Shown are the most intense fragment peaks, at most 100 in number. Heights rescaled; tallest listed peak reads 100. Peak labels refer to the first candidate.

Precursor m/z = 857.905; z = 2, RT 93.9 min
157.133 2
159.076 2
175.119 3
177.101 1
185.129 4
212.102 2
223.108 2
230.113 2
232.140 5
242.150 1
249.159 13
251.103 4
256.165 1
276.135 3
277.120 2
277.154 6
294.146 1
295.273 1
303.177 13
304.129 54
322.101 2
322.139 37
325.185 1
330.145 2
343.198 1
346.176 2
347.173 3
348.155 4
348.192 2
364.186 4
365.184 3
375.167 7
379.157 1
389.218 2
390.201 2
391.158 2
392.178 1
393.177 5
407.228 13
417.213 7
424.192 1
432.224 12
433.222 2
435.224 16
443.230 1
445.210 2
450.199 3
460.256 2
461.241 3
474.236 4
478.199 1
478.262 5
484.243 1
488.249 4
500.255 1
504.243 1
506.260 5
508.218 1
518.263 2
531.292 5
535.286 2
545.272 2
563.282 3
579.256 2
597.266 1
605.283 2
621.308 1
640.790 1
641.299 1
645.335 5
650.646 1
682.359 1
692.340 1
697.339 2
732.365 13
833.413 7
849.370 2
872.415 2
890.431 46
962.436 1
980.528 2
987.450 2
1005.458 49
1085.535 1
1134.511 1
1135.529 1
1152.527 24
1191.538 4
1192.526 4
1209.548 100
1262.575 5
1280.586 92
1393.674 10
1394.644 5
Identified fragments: 175.119 = y1 +R; 232.140 = y2 +G; 303.177 = y3 +A; 432.224 = y4 +E; 531.292 = y5 +V; 645.335 = y6 +N; 732.365 = y7 +S; 833.413 = y8 +T; 417.213 = y8 2+; 890.431 = y9 +G; 1005.458 = y10 +D; 1152.527 = y11 +F; 1209.548 = y12 +G; 605.283 = y12 2+; 1280.586 = y13 +A; 1393.674 = y14 +I; 697.339 = y14 2+; 159.076 = b2 +AS; 322.139 = b3 +Y; 435.224 = b4 +I; 506.260 = b5 +A; 563.282 = b6 +G; 872.415 = y9-H2O; 987.450 = y10-H2O; 1134.511 = y11-H2O; 1191.538 = y12-H2O; 1192.526 = y12-NH3; 1262.575 = y13-H2O; 304.129 = b3-H2O; 488.249 = b5-H2O; 545.272 = b6-H2O; 692.340 = b7-H2O; 294.146 = a3; 407.228 = a4; 478.262 = a5; 535.286 = a6; 157.133 = int. IA-CO; 185.129 = int. IA; 223.108 = int. SY-CO; 242.150 = int. IAG; 249.159 = int. YI-CO; 251.103 = int. SY; 276.135 = int. AGF; 277.154 = int. YI; 346.176 = int. SYI-H2O; 348.192 = int. YIA; 364.186 = int. SYI; 389.218 = int. IAGF; 391.158 = int. AGFD
Likeliest peptide: ASYIAGFDGTSNVEAGR (high, 99%)
Mods: none
Formula: C73H111N21O27
Intensity explained: 87%
Backbone bonds with an ion: 15 of 16
From protein: Nicotinate phosphoribosyltransferase (aq_1056, O67155)
Organism: Aquifex aeolicus
Residues the ladder does not order: A1-S2

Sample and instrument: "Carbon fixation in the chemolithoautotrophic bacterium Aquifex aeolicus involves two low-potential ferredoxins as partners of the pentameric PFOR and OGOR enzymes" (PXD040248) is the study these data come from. The analysed material came from Aquifex aeolicus. Sample conditions: strain: VF5; material: cells; medium: SME mineral medium with thiosulfate under H2/CO2; time: late exponential phase; extract: total protein extract (5% SDS), S-Trap digestion. The peptides result from digestion with trypsin. These are HCD spectra acquired on Q Exactive.